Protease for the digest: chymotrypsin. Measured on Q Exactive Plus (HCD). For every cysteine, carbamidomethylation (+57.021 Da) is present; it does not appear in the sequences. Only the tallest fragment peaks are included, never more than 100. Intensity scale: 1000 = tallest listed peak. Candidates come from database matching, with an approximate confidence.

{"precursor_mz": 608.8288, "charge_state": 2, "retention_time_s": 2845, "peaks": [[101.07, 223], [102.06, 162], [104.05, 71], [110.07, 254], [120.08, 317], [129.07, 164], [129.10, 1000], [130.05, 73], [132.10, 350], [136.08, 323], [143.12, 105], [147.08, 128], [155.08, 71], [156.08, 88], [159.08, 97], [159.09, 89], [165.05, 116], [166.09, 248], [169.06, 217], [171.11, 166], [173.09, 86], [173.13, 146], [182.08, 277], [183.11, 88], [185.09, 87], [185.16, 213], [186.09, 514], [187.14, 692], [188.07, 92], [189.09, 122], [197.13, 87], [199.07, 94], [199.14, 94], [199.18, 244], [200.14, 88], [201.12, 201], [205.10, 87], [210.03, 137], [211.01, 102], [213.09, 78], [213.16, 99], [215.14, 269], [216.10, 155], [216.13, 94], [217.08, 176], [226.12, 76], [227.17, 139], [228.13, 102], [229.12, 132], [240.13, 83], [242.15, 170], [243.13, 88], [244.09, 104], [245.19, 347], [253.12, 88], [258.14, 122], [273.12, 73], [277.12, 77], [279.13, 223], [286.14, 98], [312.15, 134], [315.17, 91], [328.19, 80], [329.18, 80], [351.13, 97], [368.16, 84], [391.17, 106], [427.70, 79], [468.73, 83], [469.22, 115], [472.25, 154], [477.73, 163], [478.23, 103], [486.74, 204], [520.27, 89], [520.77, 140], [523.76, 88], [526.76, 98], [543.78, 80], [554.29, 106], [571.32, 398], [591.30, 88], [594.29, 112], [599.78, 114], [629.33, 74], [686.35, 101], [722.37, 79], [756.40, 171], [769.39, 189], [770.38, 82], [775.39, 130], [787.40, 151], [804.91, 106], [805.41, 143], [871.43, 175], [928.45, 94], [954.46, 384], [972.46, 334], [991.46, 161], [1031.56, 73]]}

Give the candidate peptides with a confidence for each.
GQSKAVGQDTLL (prob. 99%)

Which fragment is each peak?
Imm-Q 101.07 | y1 132.10 | b2-NH3 169.06 | b2 186.09 | y2-H2O 227.17 | int. AVG 228.13 | y2 245.19 | b3 273.12 | b9-NH3 2+ 427.70 | b5 472.25 | b10-H2O 2+ 477.73 | b10-NH3 2+ 478.23 | b10 2+ 486.74 | b6-NH3 554.29 | b6 571.32 | b8 756.40 | b9 871.43 | b10-H2O 954.46 | b10 972.46 | y10 1031.56